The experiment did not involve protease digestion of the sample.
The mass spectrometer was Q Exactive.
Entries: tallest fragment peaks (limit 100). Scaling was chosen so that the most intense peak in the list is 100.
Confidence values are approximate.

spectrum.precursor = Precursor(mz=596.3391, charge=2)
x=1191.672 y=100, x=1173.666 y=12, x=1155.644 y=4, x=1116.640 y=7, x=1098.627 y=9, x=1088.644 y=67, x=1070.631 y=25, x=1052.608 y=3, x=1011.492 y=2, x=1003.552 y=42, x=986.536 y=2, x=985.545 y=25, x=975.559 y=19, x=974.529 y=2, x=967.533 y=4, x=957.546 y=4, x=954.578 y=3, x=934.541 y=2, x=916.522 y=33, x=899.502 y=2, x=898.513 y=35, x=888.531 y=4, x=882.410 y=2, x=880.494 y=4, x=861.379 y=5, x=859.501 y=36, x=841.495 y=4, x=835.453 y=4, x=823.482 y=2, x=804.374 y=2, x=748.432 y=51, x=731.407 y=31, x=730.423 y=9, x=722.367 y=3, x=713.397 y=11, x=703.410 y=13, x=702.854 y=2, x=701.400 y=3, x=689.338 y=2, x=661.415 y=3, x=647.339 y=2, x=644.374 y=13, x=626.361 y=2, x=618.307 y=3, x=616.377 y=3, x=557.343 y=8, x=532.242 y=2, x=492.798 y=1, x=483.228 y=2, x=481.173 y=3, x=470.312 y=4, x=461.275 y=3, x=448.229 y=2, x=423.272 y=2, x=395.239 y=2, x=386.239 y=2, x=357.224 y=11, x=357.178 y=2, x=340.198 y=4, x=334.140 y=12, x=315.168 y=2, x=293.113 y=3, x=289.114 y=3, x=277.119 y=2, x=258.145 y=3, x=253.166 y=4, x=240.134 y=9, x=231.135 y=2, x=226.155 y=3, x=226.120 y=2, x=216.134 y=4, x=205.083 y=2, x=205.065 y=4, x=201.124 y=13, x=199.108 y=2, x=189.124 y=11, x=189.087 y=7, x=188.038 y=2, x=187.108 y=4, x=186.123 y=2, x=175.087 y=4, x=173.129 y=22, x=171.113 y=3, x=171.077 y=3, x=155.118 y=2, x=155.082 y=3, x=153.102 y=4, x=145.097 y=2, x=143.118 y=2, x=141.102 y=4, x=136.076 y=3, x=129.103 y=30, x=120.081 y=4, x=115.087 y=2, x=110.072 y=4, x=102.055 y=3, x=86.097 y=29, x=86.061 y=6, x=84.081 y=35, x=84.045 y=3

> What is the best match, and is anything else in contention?
1) SLRISSSKGSLG	99%

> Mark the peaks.
84.081 K-NH3 immonium; 86.097 L/I immonium; 171.113 y2-H2O; 173.129 a2; 186.123 internal-KG; 189.124 y2; 201.124 b2; 216.134 internal-SK; 258.145 y3-H2O; 315.168 y4-H2O; 340.198 b3-NH3; 357.224 b3; 386.239 internal-KGSL; 461.275 y5; 470.312 b4; 557.343 b5; 616.377 a6; 618.307 y7-NH3; 626.361 b6-H2O; 644.374 b6; 703.410 a7; 713.397 b7-H2O; 722.367 y8; 731.407 b7; 835.453 y9; 841.495 b8-H2O; 859.501 b8; 888.531 a9; 898.513 b9-H2O; 899.502 b9-NH3; 916.522 b9; 974.529 y10-NH3; 975.559 a10; 985.545 b10-H2O; 986.536 b10-NH3; 1003.552 b10; 1088.644 a11; 1098.627 b11-H2O; 1116.640 b11; 1191.672 p

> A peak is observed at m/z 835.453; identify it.
For m/z 835.453, the assignment is y9: the last 9 residues (ISSSKGSLG), charge 1+.

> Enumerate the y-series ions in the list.
y2, y5, y8 and y9.

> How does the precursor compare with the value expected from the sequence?
Calculation gives m/z 596.3382, hence an error of +1.5 ppm.

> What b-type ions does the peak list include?
b2, b3, b4, b5, b6, b7, b8, b9, b10 and b11.